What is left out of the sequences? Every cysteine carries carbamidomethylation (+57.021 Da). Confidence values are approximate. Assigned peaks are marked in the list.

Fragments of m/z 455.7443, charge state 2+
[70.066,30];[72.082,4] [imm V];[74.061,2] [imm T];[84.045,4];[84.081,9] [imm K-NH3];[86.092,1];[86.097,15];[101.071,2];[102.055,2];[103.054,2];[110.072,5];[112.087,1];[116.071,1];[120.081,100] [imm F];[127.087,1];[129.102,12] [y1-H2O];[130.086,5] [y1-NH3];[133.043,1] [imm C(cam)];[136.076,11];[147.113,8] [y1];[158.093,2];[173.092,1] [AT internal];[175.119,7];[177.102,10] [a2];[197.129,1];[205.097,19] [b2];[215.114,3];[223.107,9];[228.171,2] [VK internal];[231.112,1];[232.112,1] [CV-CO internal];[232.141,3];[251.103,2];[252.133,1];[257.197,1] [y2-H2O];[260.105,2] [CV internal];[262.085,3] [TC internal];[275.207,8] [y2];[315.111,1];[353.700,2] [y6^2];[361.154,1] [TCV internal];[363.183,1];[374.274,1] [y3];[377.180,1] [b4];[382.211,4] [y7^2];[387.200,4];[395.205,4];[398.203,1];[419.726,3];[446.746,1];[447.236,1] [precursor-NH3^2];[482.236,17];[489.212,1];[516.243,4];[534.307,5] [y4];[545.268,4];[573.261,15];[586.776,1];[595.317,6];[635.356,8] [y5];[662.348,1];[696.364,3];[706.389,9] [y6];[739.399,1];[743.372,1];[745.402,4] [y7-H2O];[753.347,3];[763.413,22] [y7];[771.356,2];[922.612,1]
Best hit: FGATCVKK (prob. 99%)
Error: -0.2 ppm
Share of listed intensity explained: 58%
Bonds covered: 7 of 7
Protein: Epidermal growth factor receptor (EGFR, P00533)
Order taken from the database: none

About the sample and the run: Origin (species): Homo sapiens. The technique used to fragment the peptides was HCD.